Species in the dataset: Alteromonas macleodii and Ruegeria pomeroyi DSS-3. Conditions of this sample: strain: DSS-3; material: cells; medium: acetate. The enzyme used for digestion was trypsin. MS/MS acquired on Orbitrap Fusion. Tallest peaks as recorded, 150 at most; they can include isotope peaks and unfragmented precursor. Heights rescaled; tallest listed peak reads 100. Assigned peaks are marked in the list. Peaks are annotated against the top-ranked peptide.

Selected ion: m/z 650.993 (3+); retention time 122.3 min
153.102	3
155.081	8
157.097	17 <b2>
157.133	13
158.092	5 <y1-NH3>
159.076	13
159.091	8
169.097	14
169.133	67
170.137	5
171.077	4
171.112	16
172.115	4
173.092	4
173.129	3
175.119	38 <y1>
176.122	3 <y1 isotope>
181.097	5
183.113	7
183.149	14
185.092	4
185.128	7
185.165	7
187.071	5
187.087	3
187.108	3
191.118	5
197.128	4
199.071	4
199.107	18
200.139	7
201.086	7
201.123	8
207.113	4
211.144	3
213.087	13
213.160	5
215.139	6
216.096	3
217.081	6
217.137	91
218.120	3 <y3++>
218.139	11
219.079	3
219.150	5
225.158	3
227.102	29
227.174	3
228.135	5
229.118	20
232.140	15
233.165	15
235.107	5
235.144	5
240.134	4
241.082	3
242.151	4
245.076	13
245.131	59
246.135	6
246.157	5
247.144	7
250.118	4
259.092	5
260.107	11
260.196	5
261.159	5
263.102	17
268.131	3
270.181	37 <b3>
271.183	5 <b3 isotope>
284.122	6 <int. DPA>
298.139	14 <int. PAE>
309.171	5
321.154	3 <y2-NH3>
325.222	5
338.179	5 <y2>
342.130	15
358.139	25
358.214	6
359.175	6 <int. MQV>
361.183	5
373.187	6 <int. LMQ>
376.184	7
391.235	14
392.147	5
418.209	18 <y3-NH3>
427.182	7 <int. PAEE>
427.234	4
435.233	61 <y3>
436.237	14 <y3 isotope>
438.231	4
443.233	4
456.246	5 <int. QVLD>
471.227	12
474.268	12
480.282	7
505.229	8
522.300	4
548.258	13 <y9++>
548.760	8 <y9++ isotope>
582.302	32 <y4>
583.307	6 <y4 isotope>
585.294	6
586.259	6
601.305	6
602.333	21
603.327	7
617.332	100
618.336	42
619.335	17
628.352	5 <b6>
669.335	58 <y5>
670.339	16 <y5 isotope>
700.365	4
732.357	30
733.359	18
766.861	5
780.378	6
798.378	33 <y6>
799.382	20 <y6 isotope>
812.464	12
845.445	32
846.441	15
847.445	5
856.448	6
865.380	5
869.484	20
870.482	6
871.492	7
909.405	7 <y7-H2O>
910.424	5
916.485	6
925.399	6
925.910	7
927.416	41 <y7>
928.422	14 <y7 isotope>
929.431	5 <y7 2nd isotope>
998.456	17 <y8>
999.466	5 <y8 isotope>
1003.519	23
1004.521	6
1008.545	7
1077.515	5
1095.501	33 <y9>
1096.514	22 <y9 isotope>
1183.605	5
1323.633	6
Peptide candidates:
1. GVLMQVLDPAEESFPYR (prob. 0.99)
Formula: C88H135N21O27S
Theoretical neutral mass: 1949.9557 Da
Bonds covered: 12 of 16
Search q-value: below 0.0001
Protein: DUF58 domain-containing protein (SPO0138, Q5LWS9)
Protein positions: 202-218
Order not shown by the fragments: G1-V2, M4-V6, L7-D8
Looks chimeric with: IMLFDEPTSALDPEMIK/3 at m/z 650.66, with b2 245.131, y2 260.196, b3 358.214, y3 391.235, y5 617.332, y6 732.357, y7 845.445, y8 916.485